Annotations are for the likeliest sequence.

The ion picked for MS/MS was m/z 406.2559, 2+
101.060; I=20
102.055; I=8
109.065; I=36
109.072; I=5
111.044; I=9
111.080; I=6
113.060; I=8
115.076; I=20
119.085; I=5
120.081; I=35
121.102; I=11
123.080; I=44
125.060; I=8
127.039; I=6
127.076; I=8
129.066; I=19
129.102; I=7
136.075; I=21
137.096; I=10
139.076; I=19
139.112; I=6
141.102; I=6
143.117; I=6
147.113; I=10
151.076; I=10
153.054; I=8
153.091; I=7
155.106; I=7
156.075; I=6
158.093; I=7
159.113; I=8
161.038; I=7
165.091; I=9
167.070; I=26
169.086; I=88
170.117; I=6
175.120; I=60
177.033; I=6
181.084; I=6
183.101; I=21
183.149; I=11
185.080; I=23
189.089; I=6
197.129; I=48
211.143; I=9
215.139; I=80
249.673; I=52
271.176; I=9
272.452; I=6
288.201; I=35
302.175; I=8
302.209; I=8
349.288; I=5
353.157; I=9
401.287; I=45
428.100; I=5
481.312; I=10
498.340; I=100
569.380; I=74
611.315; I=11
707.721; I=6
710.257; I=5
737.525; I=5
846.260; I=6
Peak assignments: 175.120 y1 +R, 288.201 y2 +L, 401.287 y3 +L, 498.340 y4 +P, 249.673 y4++, 569.380 y5 +A, 158.093 y1-NH3, 271.176 y2-NH3, 481.312 y4-NH3, 102.055 a1, 215.139 a2, 183.149 internal PL-CO, 211.143 internal PL
First choice: EIAPLLR
ID confidence: near certain, 99%
Runners-up: nothing close
Backbone bonds with an ion: 5 of 6; Protein: Heat shock protein Hsp90 (HSP90, B7GEF7); Location: 477-483; Organism: Phaeodactylum tricornutum; Measured neutral mass: 810.497 Da

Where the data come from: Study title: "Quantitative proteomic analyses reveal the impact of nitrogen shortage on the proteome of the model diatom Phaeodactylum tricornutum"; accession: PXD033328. Species sampled: Phaeodactylum tricornutum. The sample: strain: Pt1 CCMP2561; material: cells; time: 7 days. The protein sample was treated with trypsin for digestion. The spectra come from Q Exactive HF, and fragmentation was by HCD.